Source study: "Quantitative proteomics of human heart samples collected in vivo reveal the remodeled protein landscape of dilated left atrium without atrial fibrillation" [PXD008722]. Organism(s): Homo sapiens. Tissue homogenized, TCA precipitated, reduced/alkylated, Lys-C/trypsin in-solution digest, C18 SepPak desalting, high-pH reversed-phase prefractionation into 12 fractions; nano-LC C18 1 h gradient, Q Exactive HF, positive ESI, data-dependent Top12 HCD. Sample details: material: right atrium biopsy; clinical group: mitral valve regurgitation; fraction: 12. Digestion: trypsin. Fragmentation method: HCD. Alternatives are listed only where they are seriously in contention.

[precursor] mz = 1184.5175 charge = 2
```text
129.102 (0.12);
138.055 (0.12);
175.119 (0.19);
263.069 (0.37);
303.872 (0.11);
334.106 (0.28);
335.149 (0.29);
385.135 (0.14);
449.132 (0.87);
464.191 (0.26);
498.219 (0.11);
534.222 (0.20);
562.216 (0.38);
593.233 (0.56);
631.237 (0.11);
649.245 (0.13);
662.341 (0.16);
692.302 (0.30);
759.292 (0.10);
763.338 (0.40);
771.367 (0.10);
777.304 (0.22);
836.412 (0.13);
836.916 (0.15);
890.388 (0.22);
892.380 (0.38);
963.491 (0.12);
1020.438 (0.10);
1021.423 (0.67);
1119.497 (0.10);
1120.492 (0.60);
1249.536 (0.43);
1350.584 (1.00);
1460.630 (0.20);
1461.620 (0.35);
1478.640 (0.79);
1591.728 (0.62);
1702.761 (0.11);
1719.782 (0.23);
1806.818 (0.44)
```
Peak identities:
y(1) 175.119
y(2) 335.149
y(3) 464.191
y(4) 593.233
y(5) 692.302
y(6) 763.338
y(7) 892.380
y(8) 1021.423
y(9) 1120.492
y(10) 1249.536
y(11) 1350.584
y(12) 1478.640
y(13) 1591.728
y(14) 1719.782
y(15) 1806.818
b(2) 263.069
b(3) 334.106
b(4) 449.132
b(5) 562.216
b(6) 649.245
b(7) 777.304
b(8) 890.388
b(10) 1119.497
y(12)-H2O 1460.630
y(12)-NH3 1461.620
y(14)-NH3 1702.761
b(4)-CH4SO 385.135
b(5)-CH4SO 498.219
b(6)-H2O 631.237
b(7)-H2O 759.292
a(5) 534.222
Suggested sequence: M[Oxidation]DADLSQLQTEVEEAVQ[Deamidated]EC[Carbamidomethyl]R, 99%
Formula: C94H154N26O41S2
Intensity explained: 91%
Bond coverage: 18 of 19
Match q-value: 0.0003
Source protein: Myosin-7 (MYH7, P12883)
Protein positions: 1730-1749
Precursor neutral mass: 2367.020 Da
Order taken from the database: M1-D2